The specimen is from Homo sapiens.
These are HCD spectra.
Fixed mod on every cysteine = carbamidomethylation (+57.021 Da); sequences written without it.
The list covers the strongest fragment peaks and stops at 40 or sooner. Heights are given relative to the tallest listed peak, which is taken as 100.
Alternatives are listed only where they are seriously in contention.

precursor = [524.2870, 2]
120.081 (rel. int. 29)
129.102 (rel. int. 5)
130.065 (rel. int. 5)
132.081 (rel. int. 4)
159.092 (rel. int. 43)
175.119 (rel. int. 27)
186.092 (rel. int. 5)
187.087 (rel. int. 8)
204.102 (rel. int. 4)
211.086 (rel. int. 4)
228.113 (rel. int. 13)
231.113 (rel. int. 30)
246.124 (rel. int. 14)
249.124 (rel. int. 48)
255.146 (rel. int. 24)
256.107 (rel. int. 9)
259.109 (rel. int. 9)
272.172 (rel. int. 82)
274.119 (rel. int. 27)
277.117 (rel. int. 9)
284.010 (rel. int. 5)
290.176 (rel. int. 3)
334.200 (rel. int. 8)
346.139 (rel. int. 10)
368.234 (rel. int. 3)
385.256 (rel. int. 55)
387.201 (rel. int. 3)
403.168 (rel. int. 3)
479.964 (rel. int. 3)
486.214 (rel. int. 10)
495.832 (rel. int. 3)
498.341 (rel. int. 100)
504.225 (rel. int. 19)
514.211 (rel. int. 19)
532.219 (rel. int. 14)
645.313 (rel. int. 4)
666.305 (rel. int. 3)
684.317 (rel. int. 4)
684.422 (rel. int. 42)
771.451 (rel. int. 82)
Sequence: EFSWLIPR, very strong
Chemical formula: C51H74N12O12 | Calculated monoisotopic mass: 1046.5549 Da | Matched intensity: 81% | Taxon: Homo sapiens | Neutral mass: 1046.559 Da | Order taken from the database: E1-F2
Labelled peaks:
120.081 (rel. int. 29) (imm(F))
129.102 (rel. int. 5) (?)
130.065 (rel. int. 5) (?)
132.081 (rel. int. 4) (?)
159.092 (rel. int. 43) (imm(W))
175.119 (rel. int. 27) (y1)
186.092 (rel. int. 5) (?)
187.087 (rel. int. 8) (?)
204.102 (rel. int. 4) (?)
211.086 (rel. int. 4) (?)
228.113 (rel. int. 13) (?)
231.113 (rel. int. 30) (?)
246.124 (rel. int. 14) (int. SW-CO)
249.124 (rel. int. 48) (a2)
255.146 (rel. int. 24) (y2-NH3)
256.107 (rel. int. 9) (int. SW-H2O)
259.109 (rel. int. 9) (b2-H2O)
272.172 (rel. int. 82) (y2)
274.119 (rel. int. 27) (int. SW)
277.117 (rel. int. 9) (b2)
284.010 (rel. int. 5) (?)
290.176 (rel. int. 3) (?)
334.200 (rel. int. 8) (y5-NH3²⁺)
346.139 (rel. int. 10) (b3-H2O)
368.234 (rel. int. 3) (y3-NH3)
385.256 (rel. int. 55) (y3)
387.201 (rel. int. 3) (int. SWL)
403.168 (rel. int. 3) (?)
479.964 (rel. int. 3) (?)
486.214 (rel. int. 10) (?)
495.832 (rel. int. 3) (?)
498.341 (rel. int. 100) (y4)
504.225 (rel. int. 19) (?)
514.211 (rel. int. 19) (?)
532.219 (rel. int. 14) (b4-H2O)
645.313 (rel. int. 4) (?)
666.305 (rel. int. 3) (?)
684.317 (rel. int. 4) (?)
684.422 (rel. int. 42) (y5)
771.451 (rel. int. 82) (y6)